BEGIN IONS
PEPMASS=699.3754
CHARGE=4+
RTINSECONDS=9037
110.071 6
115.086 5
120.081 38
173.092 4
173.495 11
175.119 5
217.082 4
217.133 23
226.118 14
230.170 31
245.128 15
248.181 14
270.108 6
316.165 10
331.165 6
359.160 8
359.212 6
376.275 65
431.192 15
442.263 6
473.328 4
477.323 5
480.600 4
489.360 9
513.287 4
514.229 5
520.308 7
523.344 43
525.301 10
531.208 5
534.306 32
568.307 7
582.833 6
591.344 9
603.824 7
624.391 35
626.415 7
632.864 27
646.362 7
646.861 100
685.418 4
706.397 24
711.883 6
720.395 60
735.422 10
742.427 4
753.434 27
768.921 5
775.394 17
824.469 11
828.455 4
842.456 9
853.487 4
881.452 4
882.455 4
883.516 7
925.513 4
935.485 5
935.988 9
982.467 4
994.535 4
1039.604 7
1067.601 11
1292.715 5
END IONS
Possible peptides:
- (+229.16)-VRAEPTPSPQFPFADTAETFK(+229.16) (prob. 99%)
Monoisotopic mass: 2793.4743 Da | Error: -0.7 ppm | Cleavages seen: 14 of 20 | Neutral mass: 2793.472 Da
Assignments: immonium F at 120.081; TA internal at 173.092; DT internal at 217.082; FP-CO internal at 217.133; PQ internal at 226.118; whole tag at 230.170; FP internal at 245.128; PFA internal at 316.165; y1 at 376.275; PFAD internal at 431.192; b6++ at 442.263; y2 at 523.344; b8-H2O++ at 525.301; b8++ at 534.306; b9++ at 582.833; y3 at 624.391; b10++ at 646.861; b4 at 685.418; b11-NH3++ at 711.883; b11++ at 720.395; y4-H2O at 735.422; y4 at 753.434; b12++ at 768.921; y5 at 824.469; b13++ at 842.456; b6 at 883.516; y6 at 925.513; b15++ at 935.485; b15++ iso1 at 935.988; a8 at 1039.604; b8 at 1067.601; b10 at 1292.715

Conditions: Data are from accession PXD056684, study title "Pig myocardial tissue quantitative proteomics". The origin of the sample is Sus scrofa domesticus. Conditions of this sample: strain: Large White; material: myocardial tissue. Proteolysis: trypsin. Fragmentation was carried out by HCD, with Orbitrap Fusion as the instrument.